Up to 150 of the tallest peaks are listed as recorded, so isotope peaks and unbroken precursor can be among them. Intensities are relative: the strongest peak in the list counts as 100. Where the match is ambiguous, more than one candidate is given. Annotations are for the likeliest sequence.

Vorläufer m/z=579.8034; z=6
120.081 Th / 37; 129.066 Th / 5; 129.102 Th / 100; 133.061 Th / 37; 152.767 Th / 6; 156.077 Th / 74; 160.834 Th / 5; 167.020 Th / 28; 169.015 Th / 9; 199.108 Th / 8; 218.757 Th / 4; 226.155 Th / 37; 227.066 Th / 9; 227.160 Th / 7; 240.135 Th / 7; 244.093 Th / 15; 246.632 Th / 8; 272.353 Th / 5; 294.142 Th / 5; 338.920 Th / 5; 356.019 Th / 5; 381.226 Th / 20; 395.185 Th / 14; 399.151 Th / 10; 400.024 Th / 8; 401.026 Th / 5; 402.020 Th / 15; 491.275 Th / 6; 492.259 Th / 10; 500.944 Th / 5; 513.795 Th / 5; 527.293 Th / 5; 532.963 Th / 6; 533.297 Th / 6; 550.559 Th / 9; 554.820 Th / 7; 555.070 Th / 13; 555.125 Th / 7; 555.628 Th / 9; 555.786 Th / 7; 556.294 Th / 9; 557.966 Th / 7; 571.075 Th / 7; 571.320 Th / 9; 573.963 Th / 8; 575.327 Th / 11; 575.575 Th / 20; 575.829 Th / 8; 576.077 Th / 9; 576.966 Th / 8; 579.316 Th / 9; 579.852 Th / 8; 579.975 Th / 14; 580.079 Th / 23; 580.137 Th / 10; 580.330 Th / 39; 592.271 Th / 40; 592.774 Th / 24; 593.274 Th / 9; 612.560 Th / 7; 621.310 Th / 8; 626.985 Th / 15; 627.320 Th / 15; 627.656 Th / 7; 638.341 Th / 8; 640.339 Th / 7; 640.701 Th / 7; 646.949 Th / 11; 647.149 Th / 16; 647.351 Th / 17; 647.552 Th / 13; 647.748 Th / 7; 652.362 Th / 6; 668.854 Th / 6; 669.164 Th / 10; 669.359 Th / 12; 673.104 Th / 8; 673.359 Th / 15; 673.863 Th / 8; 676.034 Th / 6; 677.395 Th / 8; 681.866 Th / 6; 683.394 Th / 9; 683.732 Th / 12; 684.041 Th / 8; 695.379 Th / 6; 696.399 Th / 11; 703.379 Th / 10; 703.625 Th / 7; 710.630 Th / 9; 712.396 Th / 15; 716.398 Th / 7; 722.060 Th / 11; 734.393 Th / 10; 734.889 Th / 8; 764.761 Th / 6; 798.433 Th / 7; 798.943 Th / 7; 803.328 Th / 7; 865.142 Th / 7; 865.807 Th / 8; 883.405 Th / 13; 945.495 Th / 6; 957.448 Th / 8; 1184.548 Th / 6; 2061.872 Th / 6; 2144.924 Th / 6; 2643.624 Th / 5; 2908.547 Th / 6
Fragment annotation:
| m/z | ion |
|---|---|
| 156.077 | y1 |
| 381.226 | y3 |
| 957.448 | y8 |
| 592.271 | y10^2 |
| 395.185 | y10^3 |
| 626.985 | y16^3 |
| 244.093 | b2 |
| 883.405 | b7 |
| 555.786 | b9^2 |
| 734.393 | b12^2 |
| 798.433 | b13^2 |
| 684.041 | b17^3 |
| 491.275 | y4-H2O |
| 492.259 | y4-NH3 |
| 246.632 | y4-NH3^2 |
| 621.310 | y5-NH3 |
| 227.066 | b2-NH3 |
| 576.966 | prec-NH3^6 |
| 399.151 | int. PEGD |
| 120.081 | imm. F |
| 592.774 | y10^2 M+1 |
| 593.274 | y10^2 M+2 |
| 627.320 | y16^3 M+1 |
| 627.656 | y16^3 M+2 |
| 734.889 | b12^2 M+1 |
Call: DQWRPAEKVTQKKPKDNLKPEGDFEQPKH
Estimated confidence: 90%
Monoisotopic mass: 3472.7852 Da
Mass error: -2.4 ppm
Source protein: Titin isoform X1 (LOC113495447, A0A7E5VNR1)
Observed mass: 3472.777 Da

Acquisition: The sample originates from Trichoplusia ni. The sample: strain: High Five cells; material: purified recombinant human UBR4/KCMF1/CALM1 complex with copurified insect proteins; extract: HisTrap affinity and size-exclusion purification. Digestion enzyme: Asp-N. Acquisition details: instrument Orbitrap Exploris 480, fragmentation HCD.